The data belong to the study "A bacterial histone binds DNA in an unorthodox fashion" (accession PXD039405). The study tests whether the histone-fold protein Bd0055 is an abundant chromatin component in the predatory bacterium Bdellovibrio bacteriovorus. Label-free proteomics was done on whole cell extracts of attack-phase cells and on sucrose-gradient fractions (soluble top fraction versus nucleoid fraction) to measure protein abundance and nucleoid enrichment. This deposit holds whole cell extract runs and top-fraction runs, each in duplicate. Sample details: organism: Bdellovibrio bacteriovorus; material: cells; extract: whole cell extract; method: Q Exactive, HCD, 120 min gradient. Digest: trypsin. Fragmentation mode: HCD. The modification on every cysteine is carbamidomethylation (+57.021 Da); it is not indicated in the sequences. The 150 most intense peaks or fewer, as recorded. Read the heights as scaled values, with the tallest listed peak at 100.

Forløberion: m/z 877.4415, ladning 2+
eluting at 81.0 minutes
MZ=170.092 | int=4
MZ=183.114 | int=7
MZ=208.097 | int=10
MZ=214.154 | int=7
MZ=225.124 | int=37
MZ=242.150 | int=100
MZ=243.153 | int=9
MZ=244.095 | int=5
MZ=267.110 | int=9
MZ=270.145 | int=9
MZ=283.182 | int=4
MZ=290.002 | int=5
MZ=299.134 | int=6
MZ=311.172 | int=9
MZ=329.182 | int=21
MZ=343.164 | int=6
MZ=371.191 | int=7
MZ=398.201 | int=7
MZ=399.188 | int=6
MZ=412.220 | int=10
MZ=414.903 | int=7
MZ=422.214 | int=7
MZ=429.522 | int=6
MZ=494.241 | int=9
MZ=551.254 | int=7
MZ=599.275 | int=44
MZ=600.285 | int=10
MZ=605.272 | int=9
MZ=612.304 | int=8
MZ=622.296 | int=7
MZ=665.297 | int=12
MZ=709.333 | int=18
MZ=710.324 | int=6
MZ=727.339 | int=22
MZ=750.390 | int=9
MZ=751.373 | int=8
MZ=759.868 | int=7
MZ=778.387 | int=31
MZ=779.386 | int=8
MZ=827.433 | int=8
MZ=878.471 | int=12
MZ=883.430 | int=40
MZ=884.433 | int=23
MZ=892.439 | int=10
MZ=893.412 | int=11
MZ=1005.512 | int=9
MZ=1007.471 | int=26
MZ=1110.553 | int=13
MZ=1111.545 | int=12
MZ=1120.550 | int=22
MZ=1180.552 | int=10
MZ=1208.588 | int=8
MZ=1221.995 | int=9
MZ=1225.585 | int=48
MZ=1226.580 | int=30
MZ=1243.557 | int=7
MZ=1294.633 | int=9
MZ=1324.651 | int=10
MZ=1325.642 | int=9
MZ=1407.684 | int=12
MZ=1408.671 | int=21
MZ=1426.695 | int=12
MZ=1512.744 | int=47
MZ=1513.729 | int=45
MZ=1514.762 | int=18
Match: LQSTVDNLGVQHENIS
Confidence: almost certain, 99%
Lower-ranked matches: nothing close
Elemental formula: C73H120N22O28; Calculated mass: 1752.8642 Da; Observed mass: 1752.868 Da; Termini: one end was not made by the enzyme
Annotated peaks: b2 (242.15); y11 (1225.59); y14 (1512.74); y5 (599.28); y8 (883.43); b2-NH3 (225.12); y11 isotope (1226.58); y8 isotope (884.43); y6 (727.34); b3 (329.18); y13-NH3 (1408.67); y6-H2O (709.33); y10 (1110.55); y13-H2O (1407.68); b4-H2O (412.22); y12 (1324.65); b3-H2O (311.17); b2 isotope (243.15); HE internal (267.11); b14-NH3^2 (759.87); a2 (214.15); GVQH internal (422.21); DNL internal (343.16); EN internal (244.10)